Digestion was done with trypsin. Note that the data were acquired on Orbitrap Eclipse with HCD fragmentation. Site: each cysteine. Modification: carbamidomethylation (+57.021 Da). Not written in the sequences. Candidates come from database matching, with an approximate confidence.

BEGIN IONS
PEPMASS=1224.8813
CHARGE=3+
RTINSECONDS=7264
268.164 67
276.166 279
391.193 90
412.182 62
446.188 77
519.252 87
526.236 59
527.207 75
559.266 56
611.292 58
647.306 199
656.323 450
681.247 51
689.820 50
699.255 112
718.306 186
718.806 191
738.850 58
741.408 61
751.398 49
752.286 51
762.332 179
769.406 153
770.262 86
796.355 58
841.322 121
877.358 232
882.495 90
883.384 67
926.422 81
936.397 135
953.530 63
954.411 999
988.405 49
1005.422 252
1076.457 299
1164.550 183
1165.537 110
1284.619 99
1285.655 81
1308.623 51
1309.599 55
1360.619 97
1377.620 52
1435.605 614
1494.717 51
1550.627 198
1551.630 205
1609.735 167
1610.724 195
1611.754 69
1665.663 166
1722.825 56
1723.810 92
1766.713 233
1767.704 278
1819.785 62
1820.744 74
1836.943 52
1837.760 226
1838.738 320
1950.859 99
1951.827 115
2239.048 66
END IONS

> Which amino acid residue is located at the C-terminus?
Arginine, written R.

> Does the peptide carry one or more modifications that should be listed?
No modification to report.

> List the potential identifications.
APGEQDGDALPLGSSVDILATDDPDFAQDDQQDTR [0.99]

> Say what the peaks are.
internal PLG (268.164) | y2 (276.166) | y3 (391.193) | internal PGEQ (412.182) | y4 (519.252) | internal PGEQD (527.207) | y5 (647.306) | y12^2 (718.306) | y12^2+i (718.806) | b8-H2O (752.286) | y6 (762.332) | b9 (841.322) | y7 (877.358) | a10 (926.422) | b10-H2O (936.397) | b10 (954.411) | y8-NH3 (988.405) | y8 (1005.422) | y9 (1076.457) | b12 (1164.550) | b14 (1308.623) | b15-H2O (1377.620) | y12 (1435.605) | b16 (1494.717) | y13 (1550.627) | y13+i (1551.630) | b17 (1609.735) | b17+i (1610.724) | y14 (1665.663) | b18 (1722.825) | y15 (1766.713) | y15+i (1767.704) | y16-NH3 (1820.744) | y16 (1837.760) | y17 (1950.859)

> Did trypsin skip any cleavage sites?
No site was missed.

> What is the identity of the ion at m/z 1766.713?
At m/z 1766.713: y15, corresponding to the last 15 residues (TDDPDFAQDDQQDTR), charge 1+.

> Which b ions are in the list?
b9, b10, b12, b14, b16, b17 and b18.

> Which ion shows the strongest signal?
m/z 954.411 is b10: the first 10 residues (APGEQDGDAL), charge 1+.